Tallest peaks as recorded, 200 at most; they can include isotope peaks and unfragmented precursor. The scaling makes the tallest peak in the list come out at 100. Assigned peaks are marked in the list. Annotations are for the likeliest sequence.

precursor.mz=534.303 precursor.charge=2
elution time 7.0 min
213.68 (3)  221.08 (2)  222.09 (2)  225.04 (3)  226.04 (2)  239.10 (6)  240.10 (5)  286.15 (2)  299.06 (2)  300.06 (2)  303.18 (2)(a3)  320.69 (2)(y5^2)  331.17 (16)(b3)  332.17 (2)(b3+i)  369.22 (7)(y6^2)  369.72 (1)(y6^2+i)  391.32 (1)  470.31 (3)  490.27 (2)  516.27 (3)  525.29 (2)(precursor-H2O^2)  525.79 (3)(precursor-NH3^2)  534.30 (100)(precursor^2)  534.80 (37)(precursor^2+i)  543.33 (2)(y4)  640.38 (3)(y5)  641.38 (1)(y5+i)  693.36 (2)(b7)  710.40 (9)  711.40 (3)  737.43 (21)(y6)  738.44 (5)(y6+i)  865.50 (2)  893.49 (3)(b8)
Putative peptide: SSRPPPAK(+72.02)R (prob. 75%)
Precursor neutral mass: 1066.591 Da

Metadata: Organism(s): Homo sapiens. The sample: strain: HepG2; material: cells; health: hepatoblastoma; genotype: wild type; extract: lysine lactylation peptide enrichment (pan anti-Kla). Proteolysis: trypsin. These are HCD spectra acquired on Q Exactive HF.